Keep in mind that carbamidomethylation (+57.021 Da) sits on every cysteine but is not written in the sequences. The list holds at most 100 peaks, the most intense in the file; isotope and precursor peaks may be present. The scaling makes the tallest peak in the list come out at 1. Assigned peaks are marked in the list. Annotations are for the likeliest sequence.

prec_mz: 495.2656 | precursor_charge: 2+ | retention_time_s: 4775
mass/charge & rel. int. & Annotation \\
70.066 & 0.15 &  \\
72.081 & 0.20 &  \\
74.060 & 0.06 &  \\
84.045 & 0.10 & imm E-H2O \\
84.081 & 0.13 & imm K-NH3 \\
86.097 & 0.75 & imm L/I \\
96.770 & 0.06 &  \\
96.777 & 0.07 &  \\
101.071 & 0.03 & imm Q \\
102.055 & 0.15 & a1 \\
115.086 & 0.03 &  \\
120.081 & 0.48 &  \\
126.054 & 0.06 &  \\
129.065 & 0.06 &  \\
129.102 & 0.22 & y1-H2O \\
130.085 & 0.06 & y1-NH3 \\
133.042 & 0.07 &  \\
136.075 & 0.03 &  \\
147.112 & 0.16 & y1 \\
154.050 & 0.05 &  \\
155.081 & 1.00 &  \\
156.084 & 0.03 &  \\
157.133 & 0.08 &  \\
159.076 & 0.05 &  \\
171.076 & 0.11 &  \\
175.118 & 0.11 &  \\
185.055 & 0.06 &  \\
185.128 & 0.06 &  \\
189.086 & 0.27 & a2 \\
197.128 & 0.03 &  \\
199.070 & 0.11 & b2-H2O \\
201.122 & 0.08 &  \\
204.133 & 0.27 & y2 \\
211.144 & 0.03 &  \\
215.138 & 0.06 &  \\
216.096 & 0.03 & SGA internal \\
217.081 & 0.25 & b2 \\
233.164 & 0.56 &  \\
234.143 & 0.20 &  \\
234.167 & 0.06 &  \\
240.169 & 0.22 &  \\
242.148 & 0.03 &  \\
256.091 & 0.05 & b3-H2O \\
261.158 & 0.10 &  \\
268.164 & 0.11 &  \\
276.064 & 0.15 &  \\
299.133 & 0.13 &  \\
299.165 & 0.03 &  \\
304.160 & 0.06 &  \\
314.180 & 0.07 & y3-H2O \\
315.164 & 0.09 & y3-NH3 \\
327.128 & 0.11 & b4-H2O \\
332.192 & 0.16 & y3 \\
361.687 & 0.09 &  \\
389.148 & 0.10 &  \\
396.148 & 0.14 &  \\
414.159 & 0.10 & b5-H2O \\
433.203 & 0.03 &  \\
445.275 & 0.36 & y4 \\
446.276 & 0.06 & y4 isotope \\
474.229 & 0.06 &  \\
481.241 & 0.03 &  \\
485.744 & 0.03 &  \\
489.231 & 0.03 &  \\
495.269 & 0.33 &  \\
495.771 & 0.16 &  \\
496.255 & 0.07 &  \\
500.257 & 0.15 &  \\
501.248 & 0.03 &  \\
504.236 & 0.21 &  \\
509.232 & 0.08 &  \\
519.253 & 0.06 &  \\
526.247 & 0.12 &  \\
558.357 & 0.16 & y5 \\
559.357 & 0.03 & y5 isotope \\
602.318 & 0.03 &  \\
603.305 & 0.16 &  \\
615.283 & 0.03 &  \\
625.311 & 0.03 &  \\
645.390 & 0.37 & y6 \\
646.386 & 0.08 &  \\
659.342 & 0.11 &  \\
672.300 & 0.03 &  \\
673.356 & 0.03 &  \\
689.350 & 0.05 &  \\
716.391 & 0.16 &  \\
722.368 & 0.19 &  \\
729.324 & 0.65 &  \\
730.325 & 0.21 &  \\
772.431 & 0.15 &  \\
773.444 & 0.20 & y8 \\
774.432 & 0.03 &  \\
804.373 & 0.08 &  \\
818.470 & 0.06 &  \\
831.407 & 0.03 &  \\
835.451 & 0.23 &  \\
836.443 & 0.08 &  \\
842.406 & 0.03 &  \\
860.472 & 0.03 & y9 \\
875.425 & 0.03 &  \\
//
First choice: ESGASIIQGK
Conf.: high
PTMs: none
Monoisotopic mass: 988.5189 Da
Share of listed intensity explained: 33%
Bond coverage: 8 of 9
Neutral mass: 988.517 Da
Residues the ladder does not order: G3-A4

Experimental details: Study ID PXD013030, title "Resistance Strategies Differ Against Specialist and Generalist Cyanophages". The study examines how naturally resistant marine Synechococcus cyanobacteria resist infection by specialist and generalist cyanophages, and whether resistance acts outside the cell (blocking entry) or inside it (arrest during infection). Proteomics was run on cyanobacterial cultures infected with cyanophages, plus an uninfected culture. Sample conditions: organism: Synechococcus; treatment: cyanophage infection. Digestion: trypsin. Spectra from Q Exactive, fragmentation method HCD.